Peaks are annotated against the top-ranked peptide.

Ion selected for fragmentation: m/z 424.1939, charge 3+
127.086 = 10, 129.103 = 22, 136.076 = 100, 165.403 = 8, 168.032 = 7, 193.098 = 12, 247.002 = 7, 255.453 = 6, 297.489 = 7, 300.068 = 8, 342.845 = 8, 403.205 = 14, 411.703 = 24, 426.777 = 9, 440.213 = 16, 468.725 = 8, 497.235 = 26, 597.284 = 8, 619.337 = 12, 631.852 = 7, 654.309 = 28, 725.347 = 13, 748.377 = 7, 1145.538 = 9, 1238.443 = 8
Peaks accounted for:
136.076: imm Y
403.205: y4
411.703: y9 2+
440.213: y10 2+
468.725: y11 2+
497.235: y12 2+
597.284: y6
654.309: y7
725.347: y8
First choice: GGYGGGPAGGHGGNR
Conf.: 99%
Formula: C51H75N21O18; Calculated monoisotopic mass: 1269.5599 Da; Mass error: -0.0 ppm; Cleavages seen: 8 of 14; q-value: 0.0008; Precursor neutral mass: 1269.560 Da; Order taken from the database: G1-Y3, G10-H11, G12-R15

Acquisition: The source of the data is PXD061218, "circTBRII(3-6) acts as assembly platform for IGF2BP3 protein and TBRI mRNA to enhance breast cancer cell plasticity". Sample: Homo sapiens. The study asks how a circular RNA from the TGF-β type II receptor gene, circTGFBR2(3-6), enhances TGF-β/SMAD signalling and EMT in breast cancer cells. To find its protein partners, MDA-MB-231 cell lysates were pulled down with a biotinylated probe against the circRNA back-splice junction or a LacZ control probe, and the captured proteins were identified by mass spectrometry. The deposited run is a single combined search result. Sample details: strain: MDA-MB-231; material: cell lysate; extract: RNA pull-down with biotinylated antisense probe, on-bead tryptic digest. Digestion of the proteins employed trypsin. Spectra from Orbitrap Exploris 480, fragmentation method HCD.